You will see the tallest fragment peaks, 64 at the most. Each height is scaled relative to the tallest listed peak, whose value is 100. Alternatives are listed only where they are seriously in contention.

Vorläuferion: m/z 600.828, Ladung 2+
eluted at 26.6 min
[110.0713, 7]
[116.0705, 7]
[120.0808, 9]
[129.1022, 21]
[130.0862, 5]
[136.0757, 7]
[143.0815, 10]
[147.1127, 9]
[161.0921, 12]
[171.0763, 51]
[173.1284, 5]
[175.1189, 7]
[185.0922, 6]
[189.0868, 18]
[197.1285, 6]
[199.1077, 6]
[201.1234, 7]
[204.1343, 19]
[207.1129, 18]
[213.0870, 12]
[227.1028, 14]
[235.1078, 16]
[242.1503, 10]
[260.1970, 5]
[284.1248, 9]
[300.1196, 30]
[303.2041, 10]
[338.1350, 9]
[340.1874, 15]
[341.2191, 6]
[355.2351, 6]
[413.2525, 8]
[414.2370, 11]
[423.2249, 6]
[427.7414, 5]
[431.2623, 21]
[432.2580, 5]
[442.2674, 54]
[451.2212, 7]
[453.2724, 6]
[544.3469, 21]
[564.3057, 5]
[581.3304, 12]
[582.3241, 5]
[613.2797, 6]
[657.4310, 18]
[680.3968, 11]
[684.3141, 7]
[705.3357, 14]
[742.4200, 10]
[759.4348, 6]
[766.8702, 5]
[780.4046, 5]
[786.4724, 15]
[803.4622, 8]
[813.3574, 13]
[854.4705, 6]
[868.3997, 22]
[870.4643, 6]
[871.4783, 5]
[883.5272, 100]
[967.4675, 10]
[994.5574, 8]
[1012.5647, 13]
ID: unknown
Measured neutral mass: 1199.641 Da

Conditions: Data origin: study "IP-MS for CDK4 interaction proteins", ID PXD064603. Sample: Homo sapiens. Experimental condition: strain: HEK-293T; material: cells; genotype: Flag empty vector; treatment: anti-Flag immunoprecipitation; time: 48 h after transfection; extract: Flag M2-agarose pull-down, SDS-PAGE. The peptides result from digestion with trypsin. Acquisition details: instrument Orbitrap Fusion Lumos, fragmentation HCD.